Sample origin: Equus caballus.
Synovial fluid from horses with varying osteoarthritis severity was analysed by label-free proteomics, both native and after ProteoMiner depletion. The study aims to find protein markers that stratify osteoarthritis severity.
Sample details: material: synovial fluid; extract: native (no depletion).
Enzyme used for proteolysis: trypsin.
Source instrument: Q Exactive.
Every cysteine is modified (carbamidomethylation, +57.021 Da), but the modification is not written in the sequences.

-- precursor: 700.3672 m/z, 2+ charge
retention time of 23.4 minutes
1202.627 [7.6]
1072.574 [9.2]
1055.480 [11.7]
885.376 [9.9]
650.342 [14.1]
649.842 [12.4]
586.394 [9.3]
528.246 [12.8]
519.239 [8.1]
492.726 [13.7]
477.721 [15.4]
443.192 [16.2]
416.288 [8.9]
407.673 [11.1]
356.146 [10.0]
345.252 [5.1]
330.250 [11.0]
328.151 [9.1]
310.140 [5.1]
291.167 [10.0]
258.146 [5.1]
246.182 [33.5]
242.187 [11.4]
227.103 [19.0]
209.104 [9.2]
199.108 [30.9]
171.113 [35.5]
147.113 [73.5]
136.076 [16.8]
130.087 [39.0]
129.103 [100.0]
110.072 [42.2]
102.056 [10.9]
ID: TPEEGYHAVAVVK
Match probability: 99%
Formula: C63H98N16O20 | Intensity explained: 91% | Organism: Equus caballus | Observed mass: 1398.720 Da | Residues whose order the peaks leave open: E4-H7
Annotation:
1202.627 [7.6] ?
1072.574 [9.2] y10
1055.480 [11.7] b10
885.376 [9.9] b8
650.342 [14.1] y12 2+ M+1
649.842 [12.4] y12 2+
586.394 [9.3] y6
528.246 [12.8] b10 2+
519.239 [8.1] b10-H2O 2+
492.726 [13.7] b9 2+
477.721 [15.4] ?
443.192 [16.2] b8 2+
416.288 [8.9] y4
407.673 [11.1] b7 2+
356.146 [10.0] int. PEE
345.252 [5.1] y3
330.250 [11.0] ?
328.151 [9.1] b3
310.140 [5.1] b3-H2O
291.167 [10.0] ?
258.146 [5.1] ?
246.182 [33.5] y2
242.187 [11.4] ?
227.103 [19.0] int. PE
209.104 [9.2] int. HA
199.108 [30.9] b2
171.113 [35.5] a2
147.113 [73.5] y1
136.076 [16.8] imm Y
130.087 [39.0] y1-NH3
129.103 [100.0] y1-H2O
110.072 [42.2] imm H
102.056 [10.9] imm E